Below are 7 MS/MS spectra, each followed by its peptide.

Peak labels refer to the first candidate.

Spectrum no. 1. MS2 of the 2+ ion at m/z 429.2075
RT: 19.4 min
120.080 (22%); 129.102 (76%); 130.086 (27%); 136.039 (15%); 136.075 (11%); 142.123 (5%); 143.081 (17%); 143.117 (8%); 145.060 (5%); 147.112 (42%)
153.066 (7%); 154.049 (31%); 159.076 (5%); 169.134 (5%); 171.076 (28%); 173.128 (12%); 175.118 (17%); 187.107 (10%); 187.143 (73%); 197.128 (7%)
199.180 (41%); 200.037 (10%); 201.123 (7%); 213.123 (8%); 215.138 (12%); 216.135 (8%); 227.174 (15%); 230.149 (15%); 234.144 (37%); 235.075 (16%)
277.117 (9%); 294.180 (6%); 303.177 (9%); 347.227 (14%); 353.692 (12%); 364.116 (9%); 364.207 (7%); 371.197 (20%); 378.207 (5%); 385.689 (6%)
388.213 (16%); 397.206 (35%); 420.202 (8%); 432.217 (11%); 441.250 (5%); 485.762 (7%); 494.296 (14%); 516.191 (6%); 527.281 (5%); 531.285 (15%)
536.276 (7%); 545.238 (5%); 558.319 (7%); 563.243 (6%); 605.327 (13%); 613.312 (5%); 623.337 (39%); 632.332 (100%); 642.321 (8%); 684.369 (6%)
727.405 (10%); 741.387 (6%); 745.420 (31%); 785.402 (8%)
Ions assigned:
m/z 147.11: y(1)
m/z 234.14: y(2)
m/z 347.23: y(3)
m/z 494.30: y(4)
m/z 623.34: y(5)
m/z 385.69: y(6)^2+
m/z 235.08: b(2)
m/z 364.12: b(3)
m/z 129.10: y(1)-H2O
m/z 130.09: y(1)-NH3
m/z 216.14: y(2)-H2O
m/z 605.33: y(5)-H2O
m/z 353.69: y(6)-CH4SO^2+
m/z 171.08: b(2)-CH4SO
m/z 397.21: p-CH4SO^2+
m/z 420.20: p-H2O^2+
m/z 120.08: imm(F)
Suggested sequence: SM(ox)EFLSK
How sure: very high
Competing matches: none
Modifications: oxidation on M2 | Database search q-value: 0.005 | From protein: 26S proteasome non-ATPase regulatory subunit 13 (rpn-9, Q22253)

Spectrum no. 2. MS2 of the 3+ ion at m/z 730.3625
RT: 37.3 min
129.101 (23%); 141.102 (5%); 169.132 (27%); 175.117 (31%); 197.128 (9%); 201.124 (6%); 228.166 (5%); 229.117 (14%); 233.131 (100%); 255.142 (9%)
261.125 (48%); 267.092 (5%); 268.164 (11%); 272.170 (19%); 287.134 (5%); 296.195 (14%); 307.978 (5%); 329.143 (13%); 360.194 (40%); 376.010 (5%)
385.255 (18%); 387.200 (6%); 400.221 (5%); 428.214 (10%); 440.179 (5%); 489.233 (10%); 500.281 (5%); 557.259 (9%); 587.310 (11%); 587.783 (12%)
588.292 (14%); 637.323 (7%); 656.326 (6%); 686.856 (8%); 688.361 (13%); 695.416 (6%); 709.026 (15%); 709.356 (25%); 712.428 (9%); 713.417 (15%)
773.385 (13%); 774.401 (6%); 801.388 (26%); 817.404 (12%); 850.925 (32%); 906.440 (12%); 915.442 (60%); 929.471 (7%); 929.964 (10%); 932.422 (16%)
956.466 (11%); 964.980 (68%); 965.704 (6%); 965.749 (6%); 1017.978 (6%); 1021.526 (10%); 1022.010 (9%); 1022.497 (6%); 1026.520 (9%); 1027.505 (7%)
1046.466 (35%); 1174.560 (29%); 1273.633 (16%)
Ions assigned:
m/z 175.12: y(1)
m/z 272.17: y(2)
m/z 385.26: y(3)
m/z 500.28: y(4)
m/z 587.31: y(5)
m/z 688.36: y(6)
m/z 817.40: y(7)
m/z 932.42: y(8)
m/z 1046.47: y(9)
m/z 1174.56: y(10)
m/z 587.78: y(10)^2+
m/z 1273.63: y(11)
m/z 637.32: y(11)^2+
m/z 686.86: y(12)^2+
m/z 801.39: y(14)^2+
m/z 850.93: y(15)^2+
m/z 915.44: y(16)^2+
m/z 964.98: y(17)^2+
m/z 1021.53: y(18)^2+
m/z 261.13: b(2)
m/z 360.19: b(3)
m/z 489.23: b(4)
m/z 255.14: y(2)-NH3
m/z 906.44: y(16)-H2O^2+
m/z 956.47: y(17)-NH3^2+
m/z 197.13: b(2)-CH4SO
m/z 296.20: b(3)-CH4SO
m/z 233.13: a(2)
m/z 709.03: p-CH4SO^3+
m/z 201.12: int(VE-CO)
m/z 229.12: int(VE)
m/z 329.14: int(VND)
m/z 428.21: int(VNDV)
m/z 709.36: p-CH4SO^3+ M+1
Suggested sequence: M(ox)LVEVNDVVKNDETSDIPR
How sure: very high
Competing matches: none
Modifications: oxidation on M1 | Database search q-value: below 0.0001 | From protein: Very long-chain specific acyl-CoA dehydrogenase, mitochondrial (acdh-12, Q19057)

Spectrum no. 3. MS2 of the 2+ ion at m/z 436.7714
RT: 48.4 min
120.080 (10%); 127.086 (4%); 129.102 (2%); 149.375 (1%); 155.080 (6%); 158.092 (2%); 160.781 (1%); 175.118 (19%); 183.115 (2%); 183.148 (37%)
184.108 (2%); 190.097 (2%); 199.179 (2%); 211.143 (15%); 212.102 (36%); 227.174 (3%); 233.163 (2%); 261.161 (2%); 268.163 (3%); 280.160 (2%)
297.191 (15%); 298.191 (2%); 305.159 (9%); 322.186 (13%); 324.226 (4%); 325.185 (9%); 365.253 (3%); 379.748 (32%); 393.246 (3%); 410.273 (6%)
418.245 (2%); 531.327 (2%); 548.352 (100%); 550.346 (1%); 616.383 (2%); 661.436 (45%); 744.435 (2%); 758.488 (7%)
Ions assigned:
m/z 175.12: y(1)
m/z 322.19: y(2)
m/z 548.35: y(4)
m/z 661.44: y(5)
m/z 758.49: y(6)
m/z 379.75: y(6)^2+
m/z 212.10: b(3)
m/z 325.19: b(4)
m/z 158.09: y(1)-NH3
m/z 305.16: y(2)-NH3
m/z 418.25: y(3)-NH3
m/z 531.33: y(4)-NH3
m/z 184.11: a(3)
m/z 297.19: a(4)
m/z 127.09: int(GP-CO)
m/z 155.08: int(GP)
m/z 183.15: int(PL-CO)
m/z 199.18: int(LL-CO)
m/z 211.14: int(PL)
m/z 227.17: int(LL)
m/z 233.16: int(IF-CO)
m/z 261.16: int(IF)
m/z 268.16: int(GPL)
m/z 324.23: int(PLL)
m/z 120.08: imm(F)
Suggested sequence: GGPLLIFR
How sure: very high
Competing matches: none
Modifications: none | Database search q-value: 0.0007 | From protein: Beta-catenin-like protein hmp-2 (hmp-2, O44326)

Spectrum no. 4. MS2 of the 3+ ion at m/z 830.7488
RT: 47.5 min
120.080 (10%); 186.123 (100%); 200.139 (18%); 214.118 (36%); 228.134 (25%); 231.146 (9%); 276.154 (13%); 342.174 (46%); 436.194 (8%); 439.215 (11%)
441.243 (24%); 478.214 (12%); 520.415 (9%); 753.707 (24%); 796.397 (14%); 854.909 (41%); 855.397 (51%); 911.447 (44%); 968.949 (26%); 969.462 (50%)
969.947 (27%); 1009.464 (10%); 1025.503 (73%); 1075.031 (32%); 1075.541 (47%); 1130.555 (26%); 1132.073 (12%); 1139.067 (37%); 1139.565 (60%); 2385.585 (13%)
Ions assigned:
m/z 276.15: y(2)
m/z 478.21: y(4)
m/z 854.91: y(14)^2+
m/z 911.45: y(15)^2+
m/z 968.95: y(16)^2+
m/z 1025.50: y(17)^2+
m/z 1075.03: y(18)^2+
m/z 1139.07: y(19)^2+
m/z 214.12: b(2)
m/z 342.17: b(3)
m/z 441.24: b(4)
m/z 1130.56: y(19)-NH3^2+
m/z 796.40: b(14)-NH3^2+
m/z 186.12: a(2)
m/z 200.14: int(VQ-CO)
m/z 228.13: int(VQ)
m/z 1075.54: y(18)^2+ M+1
m/z 1139.57: y(19)^2+ M+1
Suggested sequence: NVQVIDLPSIERDEYLQSDEK
How sure: high
Competing matches: none
Modifications: none | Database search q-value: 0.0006 | From protein: RNA polymerase II-associated protein 3 (rpap-3, Q18405)

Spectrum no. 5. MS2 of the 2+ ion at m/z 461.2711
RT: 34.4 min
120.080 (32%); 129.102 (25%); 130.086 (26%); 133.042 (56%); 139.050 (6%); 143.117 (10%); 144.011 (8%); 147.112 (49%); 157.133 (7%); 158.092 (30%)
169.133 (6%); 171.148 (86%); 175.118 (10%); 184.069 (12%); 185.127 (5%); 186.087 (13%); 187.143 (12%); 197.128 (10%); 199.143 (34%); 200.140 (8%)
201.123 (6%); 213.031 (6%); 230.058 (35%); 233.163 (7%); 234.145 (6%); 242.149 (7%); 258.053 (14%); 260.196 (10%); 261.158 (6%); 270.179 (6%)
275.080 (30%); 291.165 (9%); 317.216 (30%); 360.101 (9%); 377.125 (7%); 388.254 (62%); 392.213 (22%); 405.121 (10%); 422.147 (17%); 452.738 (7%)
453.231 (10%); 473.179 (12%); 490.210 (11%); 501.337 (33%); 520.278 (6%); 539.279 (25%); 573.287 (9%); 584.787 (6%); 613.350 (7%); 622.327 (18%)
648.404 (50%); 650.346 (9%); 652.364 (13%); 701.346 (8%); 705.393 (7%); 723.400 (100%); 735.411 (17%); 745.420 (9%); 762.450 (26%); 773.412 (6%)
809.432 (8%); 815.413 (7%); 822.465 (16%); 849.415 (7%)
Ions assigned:
m/z 147.11: y(1)
m/z 234.15: y(2)
m/z 291.17: y(3)
m/z 392.21: y(4)
m/z 539.28: y(5)
m/z 652.36: y(6)
m/z 723.40: y(7)
m/z 822.47: y(8)
m/z 199.14: b(2)
m/z 270.18: b(3)
m/z 129.10: y(1)-H2O
m/z 130.09: y(1)-NH3
m/z 705.39: y(7)-H2O
m/z 171.15: a(2)
m/z 120.08: imm(F)
Suggested sequence: VVALFTGSK
How sure: high
Competing matches: none
Modifications: none | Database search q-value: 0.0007 | From protein: Thioredoxin domain-containing protein 17 (txdc-17, Q9BL27)

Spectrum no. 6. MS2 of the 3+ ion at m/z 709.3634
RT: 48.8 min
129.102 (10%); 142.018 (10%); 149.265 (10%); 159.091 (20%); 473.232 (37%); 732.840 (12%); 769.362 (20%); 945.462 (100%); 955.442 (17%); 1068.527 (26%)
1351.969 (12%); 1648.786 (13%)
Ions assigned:
m/z 945.46: y(8)
m/z 473.23: y(8)^2+
m/z 769.36: b(6)
m/z 955.44: b(7)
m/z 1068.53: b(8)
m/z 159.09: imm(W)
Suggested sequence: KNWNPEWIIPTQESIDR
How sure: high
Competing matches: none
Modifications: none | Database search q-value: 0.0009 | From protein: Proteasome activator complex subunit 4 (C14C10.5, Q17971)

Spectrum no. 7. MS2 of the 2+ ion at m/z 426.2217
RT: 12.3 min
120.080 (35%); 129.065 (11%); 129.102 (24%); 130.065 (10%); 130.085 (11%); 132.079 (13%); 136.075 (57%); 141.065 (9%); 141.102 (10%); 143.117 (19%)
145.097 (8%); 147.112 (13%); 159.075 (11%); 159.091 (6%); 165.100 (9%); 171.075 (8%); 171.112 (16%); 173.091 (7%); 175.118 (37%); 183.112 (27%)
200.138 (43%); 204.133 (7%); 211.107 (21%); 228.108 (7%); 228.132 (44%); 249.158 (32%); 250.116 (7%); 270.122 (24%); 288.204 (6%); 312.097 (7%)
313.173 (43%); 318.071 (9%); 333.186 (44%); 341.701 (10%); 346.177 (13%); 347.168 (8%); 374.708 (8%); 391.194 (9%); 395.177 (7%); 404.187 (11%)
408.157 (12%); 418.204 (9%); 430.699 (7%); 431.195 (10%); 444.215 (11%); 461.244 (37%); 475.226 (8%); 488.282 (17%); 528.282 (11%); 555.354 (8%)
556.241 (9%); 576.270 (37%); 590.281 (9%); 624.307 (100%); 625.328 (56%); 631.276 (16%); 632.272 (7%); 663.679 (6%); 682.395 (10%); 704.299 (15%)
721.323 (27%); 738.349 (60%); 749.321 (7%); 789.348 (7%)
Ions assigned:
m/z 175.12: y(1)
m/z 333.19: y(3)
m/z 461.24: y(4)
m/z 624.31: y(5)
m/z 738.35: y(6)
m/z 228.13: b(2)
m/z 391.19: b(3)
m/z 576.27: b(5)
m/z 444.22: y(4)-NH3
m/z 721.32: y(6)-NH3
m/z 211.11: b(2)-NH3
m/z 200.14: a(2)
m/z 141.07: int(GT-H2O)
m/z 159.08: int(GT)
m/z 136.08: imm(Y)
Suggested sequence: LNYQGTR
How sure: very high
Competing matches: none
Modifications: none | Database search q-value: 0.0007 | From protein: Nicalin (nra-2, A5JYX8)

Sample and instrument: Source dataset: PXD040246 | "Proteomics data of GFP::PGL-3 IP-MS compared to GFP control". The sample originates from Caenorhabditis elegans. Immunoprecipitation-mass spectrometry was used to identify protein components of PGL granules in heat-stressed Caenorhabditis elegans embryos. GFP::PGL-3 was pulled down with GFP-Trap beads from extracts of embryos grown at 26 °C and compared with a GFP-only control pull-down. Recorded for this sample: material: embryos; treatment: heat stress (26 °C); extract: GFP-Trap immunoprecipitation. Digestion of the proteins employed trypsin. The fragmentation method was HCD, and the measurements were made on Orbitrap Exploris 480.